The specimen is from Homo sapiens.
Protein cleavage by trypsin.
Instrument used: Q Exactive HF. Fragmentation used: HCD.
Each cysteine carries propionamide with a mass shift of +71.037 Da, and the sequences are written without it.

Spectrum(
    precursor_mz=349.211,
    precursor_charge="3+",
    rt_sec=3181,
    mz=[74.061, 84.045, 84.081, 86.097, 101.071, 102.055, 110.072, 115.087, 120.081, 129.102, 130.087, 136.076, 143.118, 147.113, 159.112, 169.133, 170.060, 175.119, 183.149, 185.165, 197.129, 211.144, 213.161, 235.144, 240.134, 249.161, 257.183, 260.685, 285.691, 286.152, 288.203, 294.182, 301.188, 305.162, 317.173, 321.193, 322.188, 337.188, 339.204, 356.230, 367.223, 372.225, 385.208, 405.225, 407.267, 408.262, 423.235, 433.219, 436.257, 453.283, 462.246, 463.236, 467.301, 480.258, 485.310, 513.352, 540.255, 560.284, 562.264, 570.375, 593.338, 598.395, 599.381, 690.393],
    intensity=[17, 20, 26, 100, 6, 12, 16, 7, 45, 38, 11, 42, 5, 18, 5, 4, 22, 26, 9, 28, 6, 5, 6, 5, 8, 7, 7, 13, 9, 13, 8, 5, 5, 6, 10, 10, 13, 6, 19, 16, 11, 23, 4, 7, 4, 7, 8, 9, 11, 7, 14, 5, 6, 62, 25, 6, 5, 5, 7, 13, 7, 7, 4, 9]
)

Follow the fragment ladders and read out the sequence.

Given a precursor m/z of 349.211 and a charge of 3+, the neutral mass equals 1044.611 Da.

y series | from C-terminus | start H2O + H+ (19.018):
y1 175.119: +156.101 = R
y2 322.188: +147.069 = F
y3 423.235: +101.047 = T
y4 480.258: +57.023 = G
y5 593.338: +113.080 = L/I
y6 690.393: +97.055 = P
Taking the last y ion from MH+ leaves 355.23 = a stretch that the mass alone does not identify

b series (read from the N-terminus; start 1.007, a proton):
b? 356.230: +355.223 = a stretch that the mass alone does not identify
b? 453.283: +97.053 = P

Sequence with mass gaps: {355.223}PLGTFR. Any L could be I.

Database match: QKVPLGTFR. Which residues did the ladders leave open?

Gap 355.223 -> QKV (355.222)
Calculated mass 1044.608 Da; observed 1044.611 Da.

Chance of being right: 99%
Fragment matches: 74.061 is immonium T, 84.045 is immonium Q-NH3, 84.081 is immonium K-NH3, 86.097 is immonium L/I, 101.071 is a1, 120.081 is b2-H2O++, 169.133 is internal-VP-CO, 175.119 is y1, 183.149 is internal-PL-CO, 197.129 is internal-VP, 211.144 is internal-PL, 240.134 is b2-NH3, 305.162 is y2-NH3, 322.188 is y2, 337.188 is y6-NH3++, 339.204 is b3-NH3, 356.230 is b3, 405.225 is y3-H2O, 423.235 is y3, 436.257 is b8++, 453.283 is b4, 462.246 is y4-H2O, 463.236 is y4-NH3, 480.258 is y4, 593.338 is y5, 690.393 is y6